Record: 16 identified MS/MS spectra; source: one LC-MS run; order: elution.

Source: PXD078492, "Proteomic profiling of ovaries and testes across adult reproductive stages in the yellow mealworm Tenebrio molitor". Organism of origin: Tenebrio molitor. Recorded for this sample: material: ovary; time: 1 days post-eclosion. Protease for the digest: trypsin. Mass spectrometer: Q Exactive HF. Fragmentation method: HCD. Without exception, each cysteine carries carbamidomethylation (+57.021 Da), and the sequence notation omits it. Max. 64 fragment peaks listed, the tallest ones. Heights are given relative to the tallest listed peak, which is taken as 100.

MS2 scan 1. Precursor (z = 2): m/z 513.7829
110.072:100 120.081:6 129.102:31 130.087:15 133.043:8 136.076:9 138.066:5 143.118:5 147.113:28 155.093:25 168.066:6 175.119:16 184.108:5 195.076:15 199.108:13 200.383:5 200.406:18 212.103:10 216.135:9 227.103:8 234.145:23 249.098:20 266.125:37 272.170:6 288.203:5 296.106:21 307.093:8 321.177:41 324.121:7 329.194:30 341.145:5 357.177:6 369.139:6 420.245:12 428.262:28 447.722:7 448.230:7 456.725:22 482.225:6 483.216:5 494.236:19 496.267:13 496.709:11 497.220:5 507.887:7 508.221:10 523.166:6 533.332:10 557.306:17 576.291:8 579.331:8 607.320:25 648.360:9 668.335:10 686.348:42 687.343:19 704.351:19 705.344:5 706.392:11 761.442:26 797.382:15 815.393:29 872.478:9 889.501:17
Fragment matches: 110.07: imm. H, 129.10: y1-18, 130.09: y1-17, 147.11: y1, 216.14: y2-18, 234.15: y2, 249.10: b2-17, 266.13: b2, 321.18: y3, 357.18: internal QID, 420.25: y4, 494.24: b4, 533.33: y5, 607.32: b5, 648.36: y6, 706.39: b6, 761.44: y7, 872.48: y8-17, 889.50: y8
Possible sequences:
1) HQIDIVSSK: 99%
Error: +0.7 ppm
Bond coverage: 8 of 8
Protein's organism: Tenebrio molitor
Order not shown by the fragments: none

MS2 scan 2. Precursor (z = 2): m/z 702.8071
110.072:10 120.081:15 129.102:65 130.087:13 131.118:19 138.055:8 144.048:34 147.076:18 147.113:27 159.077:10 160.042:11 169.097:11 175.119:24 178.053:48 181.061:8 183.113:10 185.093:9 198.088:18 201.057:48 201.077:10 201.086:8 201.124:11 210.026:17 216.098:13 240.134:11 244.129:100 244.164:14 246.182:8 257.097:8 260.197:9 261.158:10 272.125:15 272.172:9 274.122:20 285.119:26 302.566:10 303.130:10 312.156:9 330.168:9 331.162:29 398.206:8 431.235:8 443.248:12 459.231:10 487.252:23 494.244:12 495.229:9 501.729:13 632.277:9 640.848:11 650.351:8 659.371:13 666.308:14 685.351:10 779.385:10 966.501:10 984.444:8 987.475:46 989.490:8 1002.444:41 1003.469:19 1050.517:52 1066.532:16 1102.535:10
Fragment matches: 110.07: imm. H, 129.10: y1-18, 130.09: y1-17, 147.11: y1, 274.12: b2, 495.23: y4, 501.73: y8^2, 632.28: y5, 984.44: y8-18, 1002.44: y8
Possible sequences:
1) LCEPCLHTCSK: 90%
Error: +0.0 ppm
Bond coverage: 5 of 10
Protein's organism: Tenebrio molitor
Order not shown by the fragments: L1-C2, P4-L6, T8-S10

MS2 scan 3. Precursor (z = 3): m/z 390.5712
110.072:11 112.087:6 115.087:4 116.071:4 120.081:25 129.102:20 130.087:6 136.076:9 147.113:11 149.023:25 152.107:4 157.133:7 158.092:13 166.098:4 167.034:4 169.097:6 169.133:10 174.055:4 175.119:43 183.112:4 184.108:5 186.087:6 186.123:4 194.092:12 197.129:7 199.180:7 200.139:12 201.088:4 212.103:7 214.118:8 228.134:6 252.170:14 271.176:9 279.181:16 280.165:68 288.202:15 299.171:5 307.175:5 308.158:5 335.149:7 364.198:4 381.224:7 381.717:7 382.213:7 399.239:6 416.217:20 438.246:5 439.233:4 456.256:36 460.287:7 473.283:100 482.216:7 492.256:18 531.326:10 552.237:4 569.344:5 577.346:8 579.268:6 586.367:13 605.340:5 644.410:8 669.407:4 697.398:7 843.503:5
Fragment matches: 129.10: y1-18, 130.09: y1-17, 147.11: y1, 186.12: a2, 214.12: b2, 460.29: y4, 531.33: y5, 644.41: y6, 843.50: y8
Possible sequences:
1) VNLAQLAANKK: 90%
Error: -0.9 ppm
Bond coverage: 6 of 10
Protein's organism: Tenebrio molitor
Order not shown by the fragments: V1-N2, A4-Q5, A8-K10

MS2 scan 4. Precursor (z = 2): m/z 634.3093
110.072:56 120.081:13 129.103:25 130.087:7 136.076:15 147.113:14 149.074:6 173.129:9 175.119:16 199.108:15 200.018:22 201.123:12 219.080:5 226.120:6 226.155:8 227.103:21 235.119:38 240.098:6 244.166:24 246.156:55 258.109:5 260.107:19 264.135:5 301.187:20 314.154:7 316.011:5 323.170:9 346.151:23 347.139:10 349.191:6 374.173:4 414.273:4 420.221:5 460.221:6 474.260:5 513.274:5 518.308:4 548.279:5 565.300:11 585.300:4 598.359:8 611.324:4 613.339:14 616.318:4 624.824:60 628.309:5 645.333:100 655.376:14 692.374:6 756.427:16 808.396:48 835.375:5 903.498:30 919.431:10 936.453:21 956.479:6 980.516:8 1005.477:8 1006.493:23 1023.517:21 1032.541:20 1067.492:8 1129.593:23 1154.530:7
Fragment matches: 136.08: imm. Y, 173.13: a2, 175.12: y1, 201.12: b2, 314.15: b3-18, 323.17: y6^2, 347.14: internal SMQ, 420.22: y4, 460.22: b4, 548.28: y5, 628.31: y6-17, 645.33: y6, 808.40: y7, 919.43: y8-17, 936.45: y8, 1067.49: y9, 1154.53: y10
Possible sequences:
1) LSMQYPQSTGR: 99%
Error: +1.1 ppm
Bond coverage: 8 of 10
Protein's organism: Tenebrio molitor
Order not shown by the fragments: S8-G10
Likely interfering peptide: HPEFTGPSLGPK (2+), giving 147.11: y1, 235.12: b2, 244.17: y2, 301.19: y3, 414.27: y4, 598.36: y6, 655.38: y7, 756.43: y8, 903.50: y9, 1032.54: y10, 1129.59: y11

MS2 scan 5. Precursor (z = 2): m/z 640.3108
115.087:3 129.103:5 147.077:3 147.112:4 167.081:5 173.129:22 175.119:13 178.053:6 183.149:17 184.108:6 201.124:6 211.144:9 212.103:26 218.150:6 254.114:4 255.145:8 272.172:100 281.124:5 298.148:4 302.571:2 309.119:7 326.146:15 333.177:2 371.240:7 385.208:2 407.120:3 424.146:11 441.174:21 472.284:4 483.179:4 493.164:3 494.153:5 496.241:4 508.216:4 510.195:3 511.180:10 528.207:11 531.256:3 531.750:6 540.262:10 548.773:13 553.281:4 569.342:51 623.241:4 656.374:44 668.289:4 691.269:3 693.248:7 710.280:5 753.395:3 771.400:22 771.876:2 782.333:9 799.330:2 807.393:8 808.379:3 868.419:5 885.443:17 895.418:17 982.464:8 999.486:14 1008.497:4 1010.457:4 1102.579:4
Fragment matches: 129.10: y1-18, 147.08: a2, 147.11: y1, 201.12: y2-17, 218.15: y2, 254.11: b3-18, 333.18: y3, 385.21: b4, 496.24: y4, 553.28: y10^2, 668.29: y6, 782.33: y7, 895.42: y8, 1008.50: y9
Possible sequences:
1) SSPILNGDYDAK: 90%
Error: -1.7 ppm
Bond coverage: 9 of 11
Protein's organism: Tenebrio molitor
Order not shown by the fragments: G7-D8

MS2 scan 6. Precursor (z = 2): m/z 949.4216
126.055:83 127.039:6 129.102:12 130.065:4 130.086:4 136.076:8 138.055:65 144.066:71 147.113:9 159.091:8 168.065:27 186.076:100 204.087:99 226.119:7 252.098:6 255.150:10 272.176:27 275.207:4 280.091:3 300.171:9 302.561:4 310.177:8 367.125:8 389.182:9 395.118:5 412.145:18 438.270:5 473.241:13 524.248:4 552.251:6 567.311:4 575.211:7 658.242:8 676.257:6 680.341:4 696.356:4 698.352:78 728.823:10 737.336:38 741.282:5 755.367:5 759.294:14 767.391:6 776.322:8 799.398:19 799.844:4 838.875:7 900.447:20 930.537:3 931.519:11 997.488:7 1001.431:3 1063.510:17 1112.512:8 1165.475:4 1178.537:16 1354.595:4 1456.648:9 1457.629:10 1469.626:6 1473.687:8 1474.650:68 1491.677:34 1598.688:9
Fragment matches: 129.10: y1-18, 130.09: y1-17, 136.08: imm. Y, 147.11: y1, 159.09: imm. W, 272.18: a2, 275.21: y2, 300.17: b2, 438.27: y3, 567.31: y4, 696.36: y5, 767.39: y6, 799.84: y13^2, 997.49: y8, 1112.51: y9, 1354.60: y11, 1469.63: y12, 1598.69: y13
Possible sequences:
1) WLEDNQDTEAEEYKK: 90%
Error: -4.8 ppm
Bond coverage: 11 of 14
Protein's organism: Tenebrio molitor
Order not shown by the fragments: W1-L2, N5-Q6, T8-E9

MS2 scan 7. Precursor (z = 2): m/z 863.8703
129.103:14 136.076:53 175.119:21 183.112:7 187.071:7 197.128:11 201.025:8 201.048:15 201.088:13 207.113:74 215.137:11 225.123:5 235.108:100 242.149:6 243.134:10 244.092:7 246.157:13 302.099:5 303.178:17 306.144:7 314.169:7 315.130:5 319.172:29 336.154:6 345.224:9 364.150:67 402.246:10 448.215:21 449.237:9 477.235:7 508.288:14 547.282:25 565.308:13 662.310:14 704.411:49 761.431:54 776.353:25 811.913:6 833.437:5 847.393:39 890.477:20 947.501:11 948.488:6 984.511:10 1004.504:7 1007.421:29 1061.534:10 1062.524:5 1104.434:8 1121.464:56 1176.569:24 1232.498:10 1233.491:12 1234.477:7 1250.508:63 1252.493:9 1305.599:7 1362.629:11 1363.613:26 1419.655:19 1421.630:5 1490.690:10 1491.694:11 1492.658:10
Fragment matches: 136.08: imm. Y, 175.12: y1, 187.07: internal EG, 201.09: internal AE, 207.11: a2, 215.14: internal EI-28, 225.12: internal EI-18, 235.11: b2, 243.13: internal EI, 244.09: internal EN, 314.17: internal AEI, 319.17: y3, 336.15: a3, 364.15: b3, 448.22: y4, 449.24: a4, 477.24: b4, 547.28: y5, 662.31: y6, 776.35: y7, 847.39: y8, 1007.42: y9, 1104.43: y10-17, 1121.46: y10, 1232.50: y11-18, 1233.49: y11-17, 1250.51: y11
Possible sequences:
1) YAEIENCANDVEGSR: 99%
Error: -0.2 ppm
Bond coverage: 12 of 14
Protein's organism: Tenebrio molitor
Order not shown by the fragments: Y1-A2, G13-S14

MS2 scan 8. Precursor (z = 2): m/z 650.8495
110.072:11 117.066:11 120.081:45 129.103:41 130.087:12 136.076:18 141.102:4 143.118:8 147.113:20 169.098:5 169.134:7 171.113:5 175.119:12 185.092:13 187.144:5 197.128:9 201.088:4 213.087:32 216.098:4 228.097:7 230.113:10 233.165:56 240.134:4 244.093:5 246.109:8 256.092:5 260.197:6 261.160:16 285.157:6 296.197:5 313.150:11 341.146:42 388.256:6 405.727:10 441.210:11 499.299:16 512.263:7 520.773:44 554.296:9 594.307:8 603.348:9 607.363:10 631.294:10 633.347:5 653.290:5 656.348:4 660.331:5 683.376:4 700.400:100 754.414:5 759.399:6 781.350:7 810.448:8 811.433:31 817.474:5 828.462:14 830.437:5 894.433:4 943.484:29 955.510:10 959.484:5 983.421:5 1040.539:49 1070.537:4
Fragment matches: 120.08: imm. F, 129.10: y1-18, 130.09: y1-17, 147.11: y1, 185.09: internal PS, 213.09: internal PD, 216.10: internal SQ, 233.17: a2, 244.09: internal DQ, 260.20: y2, 261.16: b2, 313.15: internal QPS, 341.15: internal PDQ, 388.26: y3, 405.73: y7-18^2, 441.21: internal QPSQ, 512.26: y9-17^2, 520.77: y9^2, 554.30: internal PSQQL, 594.31: y10^2, 603.35: y5, 653.29: internal PDQPSQ, 683.38: y6-17, 700.40: y6, 810.45: y7-18, 811.43: y7-17, 828.46: y7, 943.48: y8, 1040.54: y9
Possible sequences:
1) IFPDQPSQQLK: 99%
Error: +1.6 ppm
Bond coverage: 9 of 10
Protein's organism: Tenebrio molitor
Order not shown by the fragments: S7-Q8

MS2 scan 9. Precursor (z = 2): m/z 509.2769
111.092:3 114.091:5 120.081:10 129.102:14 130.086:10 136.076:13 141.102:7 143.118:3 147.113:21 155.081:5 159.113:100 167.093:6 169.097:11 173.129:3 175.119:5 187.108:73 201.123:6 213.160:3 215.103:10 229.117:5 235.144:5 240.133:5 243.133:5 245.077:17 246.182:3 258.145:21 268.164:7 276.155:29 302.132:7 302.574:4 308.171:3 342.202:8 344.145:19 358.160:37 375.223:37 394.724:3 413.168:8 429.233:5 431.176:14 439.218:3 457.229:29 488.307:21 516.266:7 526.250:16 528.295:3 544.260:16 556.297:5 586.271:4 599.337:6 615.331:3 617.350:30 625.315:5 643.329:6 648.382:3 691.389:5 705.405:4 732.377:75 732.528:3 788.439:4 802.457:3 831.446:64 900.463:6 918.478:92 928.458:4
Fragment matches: 129.10: y1-18, 130.09: y1-17, 147.11: y1, 159.11: a2, 169.10: b2-18, 187.11: b2, 201.12: internal VE-28, 213.16: internal LV, 215.10: internal VD, 229.12: internal VE, 243.13: internal EL, 245.08: internal DE, 258.15: y2-18, 268.16: b3-18, 276.16: y2, 302.13: internal SVD, 342.20: internal ELV, 344.15: internal VDE, 358.16: internal DEL, 375.22: y3, 431.18: internal SVDE, 457.23: internal VDEL, 488.31: y4, 599.34: y5-18, 615.33: a6, 617.35: y5, 625.32: b6-18, 643.33: b6, 732.38: y6, 831.45: y7, 900.46: y8-18, 918.48: y8
Possible sequences:
1) VSVDELVEK: 99%
Error: +0.3 ppm
Bond coverage: 8 of 8
Protein's organism: Tenebrio molitor
Order not shown by the fragments: none

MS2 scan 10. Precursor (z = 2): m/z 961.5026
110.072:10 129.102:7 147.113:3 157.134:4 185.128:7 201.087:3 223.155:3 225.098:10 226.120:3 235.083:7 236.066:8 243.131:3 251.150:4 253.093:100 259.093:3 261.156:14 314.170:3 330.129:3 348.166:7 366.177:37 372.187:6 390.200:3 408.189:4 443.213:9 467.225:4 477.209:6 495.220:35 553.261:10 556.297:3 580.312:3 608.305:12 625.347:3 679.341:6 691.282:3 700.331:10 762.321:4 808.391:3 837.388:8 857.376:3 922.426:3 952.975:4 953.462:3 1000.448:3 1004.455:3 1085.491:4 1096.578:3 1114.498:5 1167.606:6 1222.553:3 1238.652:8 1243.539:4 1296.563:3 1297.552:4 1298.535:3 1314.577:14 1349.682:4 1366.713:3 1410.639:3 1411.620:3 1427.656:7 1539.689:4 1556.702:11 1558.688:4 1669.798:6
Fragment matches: 110.07: imm. H, 129.10: y1-18, 147.11: y1, 157.13: a2, 185.13: b2, 261.16: y2, 314.17: b3, 443.21: b4, 556.30: b5, 625.35: y5, 952.98: p-17^2, 1096.58: y9, 1167.61: y10, 1238.65: y11, 1349.68: y12-17, 1366.71: y12
Possible sequences:
1) IAEELQAAEDKVNHLNK: 99%
Error: +0.1 ppm
Bond coverage: 10 of 16
Protein's organism: Tenebrio molitor
Order not shown by the fragments: I1-A2, E9-V12, N13-L15
Likely interfering peptide: DHIEIAENYHFYENK (2+), giving 253.09: b2, 366.18: b3, 390.20: y3, 495.22: b4, 553.26: y4, 608.31: b5, 679.34: b6, 700.33: y5, 837.39: y6, 922.43: b8, 1000.45: y7, 1085.49: b9, 1114.50: y8, 1222.55: b10, 1243.54: y9, 1314.58: y10, 1427.66: y11, 1556.70: y12

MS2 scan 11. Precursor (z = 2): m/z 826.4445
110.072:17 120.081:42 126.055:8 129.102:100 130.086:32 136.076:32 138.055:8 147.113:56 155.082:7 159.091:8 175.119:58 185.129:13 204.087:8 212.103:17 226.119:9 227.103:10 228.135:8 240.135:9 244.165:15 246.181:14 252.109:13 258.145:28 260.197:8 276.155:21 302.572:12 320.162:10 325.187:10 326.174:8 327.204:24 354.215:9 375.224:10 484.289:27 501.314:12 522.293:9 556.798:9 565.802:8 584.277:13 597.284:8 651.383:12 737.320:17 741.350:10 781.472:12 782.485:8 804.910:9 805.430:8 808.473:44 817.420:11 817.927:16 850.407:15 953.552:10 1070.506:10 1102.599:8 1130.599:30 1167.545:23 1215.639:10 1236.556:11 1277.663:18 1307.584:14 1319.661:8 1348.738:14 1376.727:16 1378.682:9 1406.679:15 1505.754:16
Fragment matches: 120.08: imm. F, 129.10: y1-18, 130.09: y1-17, 147.11: y1, 258.15: y2-18, 276.16: y2, 375.22: y3, 522.29: y4, 556.80: b10-18^2, 565.80: b10^2, 817.93: p-17^2, 1102.60: a10, 1130.60: b10, 1277.66: b11, 1348.74: a12, 1376.73: b12
Possible sequences:
1) RLLFQQGGTEFVEK: 90%
Error: +0.9 ppm
Bond coverage: 4 of 13
Protein's organism: Tenebrio molitor
Order not shown by the fragments: R1-E10

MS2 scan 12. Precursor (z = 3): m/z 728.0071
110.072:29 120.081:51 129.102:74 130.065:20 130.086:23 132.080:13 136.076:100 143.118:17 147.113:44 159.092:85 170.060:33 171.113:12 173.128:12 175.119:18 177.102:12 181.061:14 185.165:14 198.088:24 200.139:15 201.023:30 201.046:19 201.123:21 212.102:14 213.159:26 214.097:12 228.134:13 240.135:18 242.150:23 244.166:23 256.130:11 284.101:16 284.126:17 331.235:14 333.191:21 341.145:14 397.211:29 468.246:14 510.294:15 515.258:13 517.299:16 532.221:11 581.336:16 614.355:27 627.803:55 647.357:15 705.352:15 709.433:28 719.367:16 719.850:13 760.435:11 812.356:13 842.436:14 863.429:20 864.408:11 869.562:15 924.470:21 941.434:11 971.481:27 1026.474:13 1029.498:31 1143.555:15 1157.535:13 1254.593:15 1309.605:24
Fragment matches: 129.10: y1-18, 130.09: y1-17, 136.08: imm. Y, 147.11: y1, 159.09: imm. W, 284.10: b2-17, 284.13: internal GPE, 333.19: y2, 705.35: y6, 719.37: y13^2, 863.43: y8, 941.43: y17^2, 1026.47: y9, 1309.61: y12
Possible sequences:
1) WNDSIEKGPEYGTTEAAWK: 90%
Error: -0.9 ppm
Bond coverage: 8 of 18
Protein's organism: Tenebrio molitor
Order not shown by the fragments: W1-N2, D3-E6, G8-E10, G12-T13, T14-A17

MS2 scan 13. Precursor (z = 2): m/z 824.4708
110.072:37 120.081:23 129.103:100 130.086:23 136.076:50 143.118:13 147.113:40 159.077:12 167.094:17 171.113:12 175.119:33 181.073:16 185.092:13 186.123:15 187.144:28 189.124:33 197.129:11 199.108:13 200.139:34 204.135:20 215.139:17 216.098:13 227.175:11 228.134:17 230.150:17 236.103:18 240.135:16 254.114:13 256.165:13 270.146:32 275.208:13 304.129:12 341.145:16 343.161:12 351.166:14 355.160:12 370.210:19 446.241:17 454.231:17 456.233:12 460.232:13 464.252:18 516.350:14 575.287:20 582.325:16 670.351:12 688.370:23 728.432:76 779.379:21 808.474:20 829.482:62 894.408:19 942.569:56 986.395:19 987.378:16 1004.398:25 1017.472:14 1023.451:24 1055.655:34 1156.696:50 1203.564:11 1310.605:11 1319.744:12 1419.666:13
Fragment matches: 129.10: y1-18, 130.09: y1-17, 136.08: imm. Y, 143.12: a2, 147.11: y1, 171.11: b2, 216.10: internal GTG, 275.21: y2, 341.15: internal PDQ, 454.23: internal PDQL, 516.35: y4, 575.29: b6-18, 582.33: internal PDQLK, 688.37: b7-18, 728.43: y6, 829.48: y7, 942.57: y8, 1055.66: y9, 1156.70: y10
Possible sequences:
1) LGTGYTLLTPDQLKK: 99%
Error: +1.7 ppm
Bond coverage: 9 of 14
Protein's organism: Tenebrio molitor
Order not shown by the fragments: L1-G2, T3-Y5, P10-D11, Q12-L13

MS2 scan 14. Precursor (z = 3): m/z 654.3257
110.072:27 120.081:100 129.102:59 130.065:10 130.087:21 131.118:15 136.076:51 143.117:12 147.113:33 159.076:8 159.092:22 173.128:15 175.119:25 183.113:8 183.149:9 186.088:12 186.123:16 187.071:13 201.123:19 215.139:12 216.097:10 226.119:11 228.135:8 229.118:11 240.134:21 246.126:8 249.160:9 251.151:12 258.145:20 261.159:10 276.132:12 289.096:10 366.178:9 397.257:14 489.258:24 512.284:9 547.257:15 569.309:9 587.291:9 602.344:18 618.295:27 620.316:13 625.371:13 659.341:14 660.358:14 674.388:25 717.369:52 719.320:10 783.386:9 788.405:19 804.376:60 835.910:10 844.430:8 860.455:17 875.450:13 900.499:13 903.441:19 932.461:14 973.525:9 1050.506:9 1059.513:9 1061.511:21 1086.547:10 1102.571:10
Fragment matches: 129.10: y1-18, 130.09: y1-17, 147.11: y1, 246.13: a2, 258.15: y2-18, 659.34: y11^2, 674.39: y5, 835.91: y14-17^2, 844.43: y14^2, 860.46: y7, 973.53: y8, 1102.57: y9
Possible sequences:
1) ICQELSQELADIREEK: 90%
Error: -1.0 ppm
Bond coverage: 7 of 15
Protein's organism: Tenebrio molitor
Order not shown by the fragments: I1-C2, Q3-L5, S6-Q7, A10-D11, I12-E15

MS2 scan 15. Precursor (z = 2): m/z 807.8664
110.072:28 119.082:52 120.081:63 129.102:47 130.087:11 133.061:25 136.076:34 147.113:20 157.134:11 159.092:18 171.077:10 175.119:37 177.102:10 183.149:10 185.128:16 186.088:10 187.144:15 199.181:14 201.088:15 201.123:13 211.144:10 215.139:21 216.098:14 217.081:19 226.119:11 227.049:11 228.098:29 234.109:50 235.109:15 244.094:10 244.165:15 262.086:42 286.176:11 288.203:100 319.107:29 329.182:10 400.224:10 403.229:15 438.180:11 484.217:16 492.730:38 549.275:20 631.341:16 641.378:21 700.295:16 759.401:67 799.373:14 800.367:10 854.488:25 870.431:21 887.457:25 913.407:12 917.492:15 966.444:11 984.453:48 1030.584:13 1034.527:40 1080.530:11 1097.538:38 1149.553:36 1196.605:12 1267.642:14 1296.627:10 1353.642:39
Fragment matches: 120.08: imm. F, 175.12: y1, 262.09: b2, 288.20: y2, 319.11: b3, 403.23: y3, 631.34: y5, 759.40: y7, 870.43: y8-17, 887.46: y8, 1034.53: y9, 1149.55: y10, 1296.63: y11, 1353.64: y12
Possible sequences:
1) TCGFDFQGALDDIR: 99%
Error: +2.4 ppm
Bond coverage: 10 of 13
Protein's organism: Tenebrio molitor
Order not shown by the fragments: T1-C2, G8-A9, L10-D11
Likely interfering peptide: EYHGNVVNALVALTN (2+), giving 133.06: y1, 234.11: y2, 799.37: b7, 984.45: b9, 1097.54: b10, 1196.61: b11, 1267.64: b12

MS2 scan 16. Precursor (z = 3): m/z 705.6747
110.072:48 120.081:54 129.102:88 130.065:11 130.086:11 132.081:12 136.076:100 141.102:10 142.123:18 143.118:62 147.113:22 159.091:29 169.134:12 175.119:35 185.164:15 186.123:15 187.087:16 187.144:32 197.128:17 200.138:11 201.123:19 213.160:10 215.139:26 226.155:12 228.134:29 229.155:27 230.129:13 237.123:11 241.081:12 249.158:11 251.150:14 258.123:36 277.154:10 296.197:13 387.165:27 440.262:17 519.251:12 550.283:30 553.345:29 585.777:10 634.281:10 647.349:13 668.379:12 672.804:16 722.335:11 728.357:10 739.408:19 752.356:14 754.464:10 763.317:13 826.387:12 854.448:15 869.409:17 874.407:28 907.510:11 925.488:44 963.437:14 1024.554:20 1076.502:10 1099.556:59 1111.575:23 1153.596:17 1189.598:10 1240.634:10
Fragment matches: 120.08: imm. F, 136.08: imm. Y, 175.12: y1, 187.14: a2, 197.13: b2-18, 215.14: b2, 550.28: y8^2, 752.36: y12^2, 869.41: y14^2, 874.41: y6, 1099.56: y8
Possible sequences:
1) LTYSFTSTDPKFEEFFR: 90%
Error: +1.2 ppm
Bond coverage: 6 of 16
Protein's organism: Tenebrio molitor
Order not shown by the fragments: L1-T2, S4-F5, T6-D9, P10-K11, F12-F16
Likely interfering peptide: AWEVWADLPAPR (2+), giving 258.12: b2, 387.17: b3, 440.26: y4, 553.35: y5, 739.41: y7, 925.49: y8, 1024.55: y9, 1153.60: y10